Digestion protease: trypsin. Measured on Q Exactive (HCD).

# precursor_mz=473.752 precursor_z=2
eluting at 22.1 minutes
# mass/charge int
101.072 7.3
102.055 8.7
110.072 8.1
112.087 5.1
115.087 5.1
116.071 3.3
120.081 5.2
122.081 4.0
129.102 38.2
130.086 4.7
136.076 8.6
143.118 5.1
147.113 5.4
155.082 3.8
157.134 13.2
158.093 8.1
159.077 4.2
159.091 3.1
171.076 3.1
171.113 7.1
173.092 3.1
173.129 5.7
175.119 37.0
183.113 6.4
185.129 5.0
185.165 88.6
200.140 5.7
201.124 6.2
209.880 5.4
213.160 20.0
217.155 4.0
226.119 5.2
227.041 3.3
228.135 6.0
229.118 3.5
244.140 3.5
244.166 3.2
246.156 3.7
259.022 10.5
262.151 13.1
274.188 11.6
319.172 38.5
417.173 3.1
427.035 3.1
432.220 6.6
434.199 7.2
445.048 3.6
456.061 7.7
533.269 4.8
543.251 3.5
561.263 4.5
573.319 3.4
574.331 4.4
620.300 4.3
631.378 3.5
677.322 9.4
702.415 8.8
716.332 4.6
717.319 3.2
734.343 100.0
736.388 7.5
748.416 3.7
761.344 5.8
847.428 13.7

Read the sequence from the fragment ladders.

Taking the precursor at m/z 473.752 with its charge of 2+, we get a neutral mass of 945.489 Da.

y series read C-terminus first; origin at water plus a proton (19.018):
y1 175.119: +156.101 = R
y2 262.151: +87.032 = S
y3 319.172: +57.021 = G
y4 434.199: +115.027 = D
y5 533.269: +99.070 = V
y6 620.300: +87.031 = S
y7 677.322: +57.022 = G
y8 734.343: +57.021 = G
y9 847.428: +113.085 = L/I
From the last y ion to the intact peptide (MH+): 99.07 = V

This spectrum was matched to VLGGSVDGSR, which has a computed mass of 945.488 Da. These steps cannot tell L from I.

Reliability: firm, 99%
Peak identities: 175.119 [y_1+ +R]; 262.151 [y_2+ +S]; 319.172 [y_3+ +G]; 434.199 [y_4+ +D]; 533.269 [y_5+ +V]; 620.300 [y_6+ +S]; 677.322 [y_7+ +G]; 734.343 [y_8+ +G]; 847.428 [y_9+ +L]; 213.160 [b_2+ +VL]; 158.093 [y_1-NH3+]; 244.140 [y_2-H2O+]; 417.173 [y_4-NH3+]; 716.332 [y_8-H2O+]; 717.319 [y_8-NH3+]; 185.165 [a_2+]; 143.118 [internal-LG-CO]; 171.113 [internal-LG]; 228.135 [internal-LGG]; 112.087 [Imm-R-NH3]